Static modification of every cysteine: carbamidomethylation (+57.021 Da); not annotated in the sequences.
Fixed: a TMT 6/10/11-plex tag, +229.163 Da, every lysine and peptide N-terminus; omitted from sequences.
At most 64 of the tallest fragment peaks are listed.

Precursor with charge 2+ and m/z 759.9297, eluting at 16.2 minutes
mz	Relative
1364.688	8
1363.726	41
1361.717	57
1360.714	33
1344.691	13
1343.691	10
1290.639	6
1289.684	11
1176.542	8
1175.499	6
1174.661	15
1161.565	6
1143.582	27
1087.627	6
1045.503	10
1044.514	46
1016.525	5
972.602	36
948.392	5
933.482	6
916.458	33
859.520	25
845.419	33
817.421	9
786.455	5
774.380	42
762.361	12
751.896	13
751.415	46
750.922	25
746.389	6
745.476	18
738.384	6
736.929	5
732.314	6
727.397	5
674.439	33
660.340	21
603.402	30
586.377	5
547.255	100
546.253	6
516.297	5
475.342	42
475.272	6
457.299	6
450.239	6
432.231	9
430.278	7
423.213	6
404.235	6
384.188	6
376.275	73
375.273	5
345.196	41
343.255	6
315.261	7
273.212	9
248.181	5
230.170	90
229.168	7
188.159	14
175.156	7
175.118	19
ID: DSDLNAAQVK 0.99
Intensity explained: 67% | Backbone bonds with an ion: 9 of 9 | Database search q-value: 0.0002 | Protein match: Lamin-B1 (LMNB1, P14731) | Residues: 124-133 | Organism: Gallus gallus | Precursor neutral mass: 1517.845 Da
Explained peaks: intact tag 230.170, b1 345.196, y1 376.275, a2 404.235, b2 432.231, y2 475.342, b3 547.255, y3-NH3 586.377, y3 603.402, b4 660.340, y4 674.439, y5 745.476, a5 746.389, prec-H2O++ 750.922, prec-NH3++ 751.415, b5 774.380, a6 817.421, b6 845.419, y6 859.520, b7 916.458, y7 972.602, a8 1016.525, b8 1044.514, y8 1087.627, b9 1143.582, y9 1174.661

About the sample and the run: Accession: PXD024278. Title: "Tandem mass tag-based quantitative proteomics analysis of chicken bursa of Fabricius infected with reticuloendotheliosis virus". Organism of origin: Gallus gallus. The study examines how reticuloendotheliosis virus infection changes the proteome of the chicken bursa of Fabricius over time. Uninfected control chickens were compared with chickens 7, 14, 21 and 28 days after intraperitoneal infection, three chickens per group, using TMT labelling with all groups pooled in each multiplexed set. The sample: strain: specific-pathogen-free chicken; material: bursa of Fabricius; fraction: 5. The proteins underwent trypsin digestion. MS instrument: Q Exactive Plus | fragmentation: HCD.